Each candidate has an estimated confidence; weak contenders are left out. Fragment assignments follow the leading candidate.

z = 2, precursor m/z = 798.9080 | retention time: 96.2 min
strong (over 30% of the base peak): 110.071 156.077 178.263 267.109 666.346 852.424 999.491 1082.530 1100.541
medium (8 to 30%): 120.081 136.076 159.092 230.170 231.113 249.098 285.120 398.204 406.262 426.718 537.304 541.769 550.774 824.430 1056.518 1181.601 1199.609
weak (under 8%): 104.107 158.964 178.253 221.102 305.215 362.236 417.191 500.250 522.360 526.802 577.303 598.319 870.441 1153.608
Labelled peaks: 156.077 is y1 +H | 285.120 is y2 +E | 398.204 is y3 +L | 598.319 is y5 +TV | 406.262 is b1 +(+304.21)-T | 537.304 is b2 +M | 666.346 is b3 +E | 852.424 is b4 +W | 999.491 is b5 +F | 1100.541 is b6 +T | 1199.609 is b7 +V | 267.109 is y2-18 | 1082.530 is b6-18 | 1181.601 is b7-18 | 824.430 is a4 | 110.071 is imm(H) | 120.081 is imm(F) | 159.092 is imm(W) | 305.215 is whole tag
Possible sequences:
- (+304.21)-TMEWFTVLEH (0.99)
Modified residues: a TMTpro tag on the N-terminus; Theoretical neutral mass: 1595.7979 Da; Precursor mass error: +2.2 ppm; Share of listed intensity explained: 73%; Bond coverage: 9 of 9; Taxon: Mus musculus; Observed mass: 1595.801 Da; Specificity: one end was not made by the enzyme; Order not shown by the fragments: none

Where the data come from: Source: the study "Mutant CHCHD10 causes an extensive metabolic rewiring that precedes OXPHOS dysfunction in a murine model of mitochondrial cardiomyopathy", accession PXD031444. The sample material stems from Mus musculus. Sample conditions: material: heart. Enzymatic digestion was performed using trypsin. Tandem mass spectra were obtained on Orbitrap Fusion Lumos by means of HCD fragmentation.